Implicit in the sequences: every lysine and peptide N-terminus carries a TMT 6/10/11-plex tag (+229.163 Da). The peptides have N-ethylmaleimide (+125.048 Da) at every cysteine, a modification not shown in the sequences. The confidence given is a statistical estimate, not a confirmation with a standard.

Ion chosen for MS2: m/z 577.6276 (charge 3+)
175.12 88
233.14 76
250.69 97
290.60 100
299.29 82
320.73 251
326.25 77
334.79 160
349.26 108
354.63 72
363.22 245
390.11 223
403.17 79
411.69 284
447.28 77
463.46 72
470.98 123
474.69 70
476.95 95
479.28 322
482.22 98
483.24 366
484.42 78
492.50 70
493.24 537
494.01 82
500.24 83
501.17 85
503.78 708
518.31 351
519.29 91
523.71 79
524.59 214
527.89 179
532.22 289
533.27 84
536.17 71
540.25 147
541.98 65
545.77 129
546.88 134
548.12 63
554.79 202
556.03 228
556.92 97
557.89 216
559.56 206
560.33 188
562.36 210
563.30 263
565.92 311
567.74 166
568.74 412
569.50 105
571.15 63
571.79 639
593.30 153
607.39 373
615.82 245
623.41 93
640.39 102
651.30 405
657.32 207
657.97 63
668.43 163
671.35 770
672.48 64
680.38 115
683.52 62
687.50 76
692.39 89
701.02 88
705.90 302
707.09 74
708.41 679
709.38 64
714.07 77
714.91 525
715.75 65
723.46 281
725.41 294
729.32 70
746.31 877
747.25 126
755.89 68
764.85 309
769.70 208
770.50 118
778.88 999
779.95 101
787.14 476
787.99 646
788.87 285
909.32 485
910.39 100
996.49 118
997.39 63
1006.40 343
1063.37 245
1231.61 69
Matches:
- RGGPAGPYCQSQR	99%
Mods: only the fixed ones
Calculated mass: 1729.8521 Da
Precursor error: +5.1 ppm
Matched intensity: 49%
Backbone bonds with an ion: 10 of 12
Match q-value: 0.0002
Order taken from the database: R1-G3
Explained peaks:
  175.12 y1
  390.11 y3
  518.31 y4
  746.31 y5
  909.32 y6
  1006.40 y7
  503.78 y7(2+)
  1063.37 y8
  532.22 y8(2+)
  567.74 y9(2+)
  1231.61 y10
  250.69 b3(2+)
  299.29 b4(2+)
  668.43 b5
  334.79 b5(2+)
  725.41 b6
  363.22 b6(2+)
  411.69 b7(2+)
  493.24 b8(2+)
  607.39 b9(2+)
  671.35 b10(2+)
  714.91 b11(2+)
  778.88 b12(2+)
  729.32 y5-NH3
  483.24 b3-NH3
  705.90 b11-H2O(2+)
  640.39 a5
  500.24 b3 or y4-H2O
  571.79 prec-H2O(3+)
  484.42 b3-NH3 M+1
  519.29 y4 M+1
  747.25 y5 M+1
  910.39 y6 M+1

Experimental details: Taxonomy: Mus musculus. Proteins were subjected to digestion with trypsin. Note that the data were acquired on LTQ Orbitrap Velos with CID fragmentation. Fragment masses are of low resolution, good to about 0.5 m/z.